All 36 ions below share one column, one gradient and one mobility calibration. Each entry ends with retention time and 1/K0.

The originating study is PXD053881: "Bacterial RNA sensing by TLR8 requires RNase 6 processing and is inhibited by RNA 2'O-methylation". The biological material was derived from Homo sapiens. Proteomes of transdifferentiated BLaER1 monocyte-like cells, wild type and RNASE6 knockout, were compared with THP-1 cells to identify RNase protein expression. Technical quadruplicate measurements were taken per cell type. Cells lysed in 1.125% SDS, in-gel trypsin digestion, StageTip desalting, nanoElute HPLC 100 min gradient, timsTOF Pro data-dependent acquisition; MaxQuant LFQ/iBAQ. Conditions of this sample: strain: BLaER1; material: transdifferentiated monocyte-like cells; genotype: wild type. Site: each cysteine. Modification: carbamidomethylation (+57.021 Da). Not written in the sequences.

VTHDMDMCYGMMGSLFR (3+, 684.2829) RT 75.8 min; 1/K0 = 0.872
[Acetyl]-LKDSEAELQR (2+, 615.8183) RT 17.0 min; 1/K0 = 0.907
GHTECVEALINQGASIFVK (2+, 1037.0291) RT 81.2 min; 1/K0 = 1.190
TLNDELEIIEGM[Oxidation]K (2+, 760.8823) RT 70.1 min; 1/K0 = 1.023
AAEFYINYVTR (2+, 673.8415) RT 62.8 min; 1/K0 = 0.957
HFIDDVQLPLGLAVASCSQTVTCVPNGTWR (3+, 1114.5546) RT 86.3 min; 1/K0 = 1.095
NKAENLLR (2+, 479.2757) RT 9.3 min; 1/K0 = 0.809
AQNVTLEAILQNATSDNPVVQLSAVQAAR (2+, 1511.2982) RT 91.7 min; 1/K0 = 1.474
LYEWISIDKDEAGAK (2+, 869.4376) RT 59.1 min; 1/K0 = 1.120
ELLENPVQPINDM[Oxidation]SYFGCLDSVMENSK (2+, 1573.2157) RT 87.0 min; 1/K0 = 1.482
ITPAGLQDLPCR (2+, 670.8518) RT 48.6 min; 1/K0 = 0.940
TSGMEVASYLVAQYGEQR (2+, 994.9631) RT 78.8 min; 1/K0 = 1.156
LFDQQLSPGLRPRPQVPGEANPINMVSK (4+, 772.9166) RT 68.6 min; 1/K0 = 0.958
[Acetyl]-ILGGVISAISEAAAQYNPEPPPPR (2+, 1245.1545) RT 95.3 min; 1/K0 = 1.417
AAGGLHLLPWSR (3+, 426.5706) RT 63.6 min; 1/K0 = 0.739
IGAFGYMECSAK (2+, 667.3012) RT 46.9 min; 1/K0 = 0.961
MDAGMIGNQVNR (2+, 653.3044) RT 32.0 min; 1/K0 = 0.931
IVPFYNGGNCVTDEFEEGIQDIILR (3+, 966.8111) RT 94.4 min; 1/K0 = 1.053
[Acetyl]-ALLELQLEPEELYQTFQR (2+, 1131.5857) RT 92.7 min; 1/K0 = 1.249
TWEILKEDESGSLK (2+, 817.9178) RT 52.7 min; 1/K0 = 1.081
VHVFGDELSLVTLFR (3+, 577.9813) RT 86.9 min; 1/K0 = 0.887
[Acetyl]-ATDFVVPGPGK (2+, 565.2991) RT 47.7 min; 1/K0 = 0.861
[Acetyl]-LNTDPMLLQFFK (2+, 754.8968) RT 92.0 min; 1/K0 = 1.011
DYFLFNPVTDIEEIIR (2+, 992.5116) RT 95.3 min; 1/K0 = 1.206
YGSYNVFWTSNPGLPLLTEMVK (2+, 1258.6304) RT 92.9 min; 1/K0 = 1.315
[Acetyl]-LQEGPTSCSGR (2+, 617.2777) RT 13.7 min; 1/K0 = 0.902
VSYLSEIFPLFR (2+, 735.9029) RT 92.5 min; 1/K0 = 1.003
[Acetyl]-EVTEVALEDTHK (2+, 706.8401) RT 65.5 min; 1/K0 = 1.033
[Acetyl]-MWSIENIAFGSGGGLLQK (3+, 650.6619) RT 94.0 min; 1/K0 = 0.941
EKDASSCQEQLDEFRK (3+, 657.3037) RT 19.3 min; 1/K0 = 0.871
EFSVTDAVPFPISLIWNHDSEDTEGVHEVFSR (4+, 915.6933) RT 91.6 min; 1/K0 = 1.132
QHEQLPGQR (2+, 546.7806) RT 6.4 min; 1/K0 = 0.880
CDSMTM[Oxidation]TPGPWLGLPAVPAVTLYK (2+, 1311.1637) RT 93.6 min; 1/K0 = 1.345
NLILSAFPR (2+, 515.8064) RT 67.1 min; 1/K0 = 0.876
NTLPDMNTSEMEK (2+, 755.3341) RT 38.7 min; 1/K0 = 0.990
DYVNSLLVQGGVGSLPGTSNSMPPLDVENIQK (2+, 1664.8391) RT 87.7 min; 1/K0 = 1.510